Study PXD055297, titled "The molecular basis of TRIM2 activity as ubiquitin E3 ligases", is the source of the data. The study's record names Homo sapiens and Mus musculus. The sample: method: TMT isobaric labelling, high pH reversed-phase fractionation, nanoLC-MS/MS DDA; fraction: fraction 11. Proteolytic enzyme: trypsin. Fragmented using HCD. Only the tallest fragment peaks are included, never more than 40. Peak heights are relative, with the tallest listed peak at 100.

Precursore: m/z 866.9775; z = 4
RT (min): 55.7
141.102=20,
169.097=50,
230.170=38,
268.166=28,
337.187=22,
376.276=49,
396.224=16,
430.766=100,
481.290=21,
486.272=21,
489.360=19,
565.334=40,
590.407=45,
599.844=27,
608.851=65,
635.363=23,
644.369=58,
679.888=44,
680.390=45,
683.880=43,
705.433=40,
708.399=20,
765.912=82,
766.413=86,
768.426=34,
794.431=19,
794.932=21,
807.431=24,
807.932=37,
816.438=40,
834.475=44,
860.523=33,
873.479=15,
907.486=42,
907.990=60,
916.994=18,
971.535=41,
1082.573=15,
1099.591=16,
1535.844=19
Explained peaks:
ion	m/z
internal-PA-CO	141.102
internal-PA	169.097
intact tag	230.170
internal-VPA	268.166
internal-PAPA	337.187
y1	376.276
internal-PAVQ	396.224
b4^2+	430.766
b5^2+	481.290
y6^2+	486.272
y2	489.360
b7^2+	565.334
y3	590.407
b8^2+	608.851
b9^2+	644.369
b10^2+	679.888
b10^2+ isotope	680.390
y10^2+	683.880
y4	705.433
b11^2+	708.399
b12^2+	765.912
b12^2+ isotope	766.413
b13-H2O^2+	807.431
b13-H2O^2+ isotope	807.932
b13^2+	816.438
y5	834.475
b4	860.523
y6	971.535
y7-NH3	1082.573
y7	1099.591
Sequence: (tmt)-TK(tmt)GDTPASAAGDTLSVPAPAVQHEDTIK(tmt)
Match confidence: 0.99
Also possible: none close
Modifications: a TMT 6/10/11-plex tag on the N-terminus, a TMT 6/10/11-plex tag on K2 and a TMT 6/10/11-plex tag on K28
Elemental formula: C142[13C]12H253N36[15N]3O50
Theoretical neutral mass: 3463.8767 Da
Share of listed intensity explained: 81%
Precursor neutral mass: 3463.881 Da
Order taken from the database: T1-D4, P6-A7, L14-A18, P19-V21